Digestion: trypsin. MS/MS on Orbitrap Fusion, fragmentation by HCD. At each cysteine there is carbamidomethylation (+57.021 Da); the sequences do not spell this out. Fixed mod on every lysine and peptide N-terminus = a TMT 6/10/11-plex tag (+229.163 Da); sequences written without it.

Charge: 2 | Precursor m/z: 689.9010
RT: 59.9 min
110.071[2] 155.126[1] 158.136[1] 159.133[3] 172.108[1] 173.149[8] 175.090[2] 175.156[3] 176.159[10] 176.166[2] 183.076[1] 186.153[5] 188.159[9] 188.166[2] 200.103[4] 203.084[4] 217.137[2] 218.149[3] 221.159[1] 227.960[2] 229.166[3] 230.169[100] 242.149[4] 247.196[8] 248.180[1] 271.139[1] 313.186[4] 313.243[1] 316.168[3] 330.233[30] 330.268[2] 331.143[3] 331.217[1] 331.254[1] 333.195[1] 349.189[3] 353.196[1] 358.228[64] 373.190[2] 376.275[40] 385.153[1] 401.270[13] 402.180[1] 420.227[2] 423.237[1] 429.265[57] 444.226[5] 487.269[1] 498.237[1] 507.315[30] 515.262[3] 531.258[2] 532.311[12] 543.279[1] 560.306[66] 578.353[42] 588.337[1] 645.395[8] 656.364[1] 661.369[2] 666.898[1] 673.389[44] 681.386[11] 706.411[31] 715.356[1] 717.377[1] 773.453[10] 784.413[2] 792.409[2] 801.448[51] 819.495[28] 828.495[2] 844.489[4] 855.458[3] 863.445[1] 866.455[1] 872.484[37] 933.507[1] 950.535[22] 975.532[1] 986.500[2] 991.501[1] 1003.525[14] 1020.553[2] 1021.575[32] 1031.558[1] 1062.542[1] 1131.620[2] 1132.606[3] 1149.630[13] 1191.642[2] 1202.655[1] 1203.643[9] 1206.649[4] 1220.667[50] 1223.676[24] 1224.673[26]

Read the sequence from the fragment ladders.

Since the precursor at m/z 689.9010 has charge 2+, its neutral mass is 1377.787 Da.

Stepping through the y ions from the C-terminus, beginning from water plus a proton (19.018):
y1 376.275: +357.257 = K(+229.16)
y2 507.315: +131.040 = M
y3 578.353: +71.038 = A
y4 706.411: +128.058 = Q
y5 819.495: +113.084 = L/I
y6 950.535: +131.040 = M
y7 1021.575: +71.040 = A
Gap between the last y ion and the whole peptide (MH+): 357.22 = Q with the terminal +229.16

The b ions, taken from the N-terminus, build up from a proton (1.007):
b1 358.228: +357.221 = Q with the terminal +229.16
b2 429.265: +71.037 = A
b3 560.306: +131.041 = M
b4 673.389: +113.083 = L/I
b5 801.448: +128.059 = Q
b6 872.484: +71.036 = A
b7 1003.525: +131.041 = M
From the last b ion to the whole peptide (MH+, less water): 357.26 = K(+229.16)

Matched peptide: QAMLQAMK. Calculated mass: 1377.788 Da. Telling L from I takes more than these masses.

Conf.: near certain, 99%
Peak labels:
  172.108 int(QA-CO)
  175.090 int(AM-CO)
  200.103 int(QA)
  203.084 int(AM)
  230.169 cleaved tag
  242.149 int(LQ)
  313.186 int(LQA)
  316.168 int(AML)
  330.233 a1
  331.143 int(QAM)
  358.228 b1
  373.190 int(MLQ)
  376.275 y1
  401.270 a2
  429.265 b2
  444.226 int(AMLQ)
  507.315 y2
  532.311 a3
  543.279 b3-NH3
  560.306 b3
  578.353 y3
  645.395 a4
  656.364 b4-NH3
  673.389 b4
  681.386 parent-NH3^2
  706.411 y4
  773.453 a5
  801.448 b5
  819.495 y5
  844.489 a6
  855.458 b6-NH3
  872.484 b6
  933.507 y6-NH3
  950.535 y6
  975.532 a7
  986.500 b7-NH3
  1003.525 b7
  1021.575 y7